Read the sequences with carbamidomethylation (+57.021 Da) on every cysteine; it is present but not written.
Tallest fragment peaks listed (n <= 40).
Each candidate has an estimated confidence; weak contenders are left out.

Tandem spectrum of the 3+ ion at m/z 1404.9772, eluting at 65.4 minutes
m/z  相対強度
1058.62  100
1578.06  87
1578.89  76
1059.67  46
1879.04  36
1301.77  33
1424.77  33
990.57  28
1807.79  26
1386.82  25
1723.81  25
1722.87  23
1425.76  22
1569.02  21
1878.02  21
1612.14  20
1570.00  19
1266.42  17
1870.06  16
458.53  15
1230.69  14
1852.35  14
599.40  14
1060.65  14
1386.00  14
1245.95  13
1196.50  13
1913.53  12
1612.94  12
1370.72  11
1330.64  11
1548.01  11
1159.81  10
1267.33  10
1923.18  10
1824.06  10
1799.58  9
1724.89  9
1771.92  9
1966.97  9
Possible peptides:
1. RVDIDEFDEN[+0.9840]KFVDEHEEAAAAAGEPGPDPCEVDGLLR | low, 45%
2. RVDIDEFDENKFVDEHEEAAAAAGEPGPDPCEVDGLLR selected as M+1 | very low, 15%
Either deamidation, or the instrument picked a heavier isotope.
Ion assignments, assuming the first:
y4: 458.53
b5: 599.40
b8: 990.57
y9: 1058.62
y9 iso1: 1059.67
y24(2+): 1245.95
b23(2+): 1301.77
b24(2+): 1330.64
y13: 1424.77
y13 iso1: 1425.76
y29(2+): 1548.01
b29(2+): 1578.06
y30(2+): 1612.14
y33(2+): 1807.79
y18: 1824.06

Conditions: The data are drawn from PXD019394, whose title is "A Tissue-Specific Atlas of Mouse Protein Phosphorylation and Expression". Species of origin: Mus musculus. Conditions of this sample: run type: fraction series; material: brain; extract: whole proteome, in-gel tryptic digest; fraction: 11. Digestion enzyme: trypsin. Setup: LTQ Orbitrap, CID. MS2 resolution: low (0.5 m/z tolerance).